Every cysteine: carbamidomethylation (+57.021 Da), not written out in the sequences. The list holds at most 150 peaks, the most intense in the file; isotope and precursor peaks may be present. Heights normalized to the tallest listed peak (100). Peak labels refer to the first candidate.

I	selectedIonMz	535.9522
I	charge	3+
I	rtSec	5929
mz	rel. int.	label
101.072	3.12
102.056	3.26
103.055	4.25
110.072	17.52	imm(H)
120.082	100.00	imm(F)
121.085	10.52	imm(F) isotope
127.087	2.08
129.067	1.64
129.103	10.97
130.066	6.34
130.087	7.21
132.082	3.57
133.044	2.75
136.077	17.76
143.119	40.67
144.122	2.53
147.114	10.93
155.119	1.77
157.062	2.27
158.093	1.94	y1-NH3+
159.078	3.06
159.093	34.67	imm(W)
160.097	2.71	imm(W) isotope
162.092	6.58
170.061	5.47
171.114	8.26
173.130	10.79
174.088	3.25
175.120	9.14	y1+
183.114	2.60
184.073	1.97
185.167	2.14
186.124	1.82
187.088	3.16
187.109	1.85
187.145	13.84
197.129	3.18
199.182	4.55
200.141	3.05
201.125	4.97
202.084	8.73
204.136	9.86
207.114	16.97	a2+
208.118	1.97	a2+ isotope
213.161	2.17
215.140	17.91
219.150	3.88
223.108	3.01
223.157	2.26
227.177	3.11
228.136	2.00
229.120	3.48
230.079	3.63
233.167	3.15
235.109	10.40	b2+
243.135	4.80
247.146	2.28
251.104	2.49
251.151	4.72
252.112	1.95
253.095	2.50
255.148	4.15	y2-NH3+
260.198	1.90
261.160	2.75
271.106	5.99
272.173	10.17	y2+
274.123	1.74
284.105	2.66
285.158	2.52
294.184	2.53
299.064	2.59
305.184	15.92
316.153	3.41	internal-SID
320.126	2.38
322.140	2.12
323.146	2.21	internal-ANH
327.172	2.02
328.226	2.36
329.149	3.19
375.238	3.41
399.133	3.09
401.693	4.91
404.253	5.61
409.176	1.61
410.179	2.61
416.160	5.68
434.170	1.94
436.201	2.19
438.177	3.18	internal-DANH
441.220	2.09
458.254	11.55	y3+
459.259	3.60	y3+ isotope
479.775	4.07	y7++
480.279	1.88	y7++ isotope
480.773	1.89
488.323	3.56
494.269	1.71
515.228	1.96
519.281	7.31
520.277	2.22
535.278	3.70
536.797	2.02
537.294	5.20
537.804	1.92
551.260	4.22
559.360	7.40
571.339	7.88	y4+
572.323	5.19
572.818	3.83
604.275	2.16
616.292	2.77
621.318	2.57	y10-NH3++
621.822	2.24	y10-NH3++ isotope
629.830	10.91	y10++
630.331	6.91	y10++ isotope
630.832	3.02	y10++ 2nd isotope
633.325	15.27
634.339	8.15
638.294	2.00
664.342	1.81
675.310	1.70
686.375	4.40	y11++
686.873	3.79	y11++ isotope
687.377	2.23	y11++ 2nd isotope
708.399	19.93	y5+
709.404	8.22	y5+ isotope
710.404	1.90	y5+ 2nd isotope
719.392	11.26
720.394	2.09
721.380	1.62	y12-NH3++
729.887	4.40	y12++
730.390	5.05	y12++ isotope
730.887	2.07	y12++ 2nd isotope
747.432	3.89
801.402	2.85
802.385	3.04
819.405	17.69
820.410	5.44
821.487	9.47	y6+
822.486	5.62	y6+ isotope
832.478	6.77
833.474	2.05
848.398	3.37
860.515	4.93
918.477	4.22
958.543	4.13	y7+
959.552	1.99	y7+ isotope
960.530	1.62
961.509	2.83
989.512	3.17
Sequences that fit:
1. FSIDANHLHIWPR [99%]
Modifications: none; Chemical formula: C75H108N22O18; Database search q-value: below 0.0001; Source protein: Kynurenine 3-monooxygenase (BNA4, Q5A7M3); Residues: 213-225; Measured neutral mass: 1604.835 Da; Order not shown by the fragments: D4-N6

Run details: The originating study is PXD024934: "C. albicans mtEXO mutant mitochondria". In terms of species, the sample is from Candida albicans. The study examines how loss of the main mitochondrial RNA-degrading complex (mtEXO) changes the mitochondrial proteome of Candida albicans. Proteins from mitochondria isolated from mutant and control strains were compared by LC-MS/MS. Conditions of this sample: material: isolated mitochondria; extract: FASP trypsin digest. Proteins were digested with trypsin. Which instrument and fragmentation? LTQ Orbitrap Elite and HCD.